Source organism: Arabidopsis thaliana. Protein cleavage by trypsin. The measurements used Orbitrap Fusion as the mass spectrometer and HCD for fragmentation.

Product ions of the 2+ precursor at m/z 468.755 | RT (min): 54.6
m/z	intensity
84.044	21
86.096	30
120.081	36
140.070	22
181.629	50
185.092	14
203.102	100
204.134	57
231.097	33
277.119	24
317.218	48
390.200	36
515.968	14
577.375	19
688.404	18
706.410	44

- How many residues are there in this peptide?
  The peptide is 8 residues long.

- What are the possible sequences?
  TEEFLIGK
Posterior probability: 98%

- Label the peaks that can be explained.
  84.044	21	imm(E-H2O)
86.096	30	imm(L/I)
120.081	36	imm(F)
140.070	22	n/a
181.629	50	n/a
185.092	14	n/a
203.102	100	a2+
204.134	57	y2+
231.097	33	b2+
277.119	24	internal-EF
317.218	48	y3+
390.200	36	internal-EFL
515.968	14	n/a
577.375	19	y5+
688.404	18	y6-H2O+
706.410	44	y6+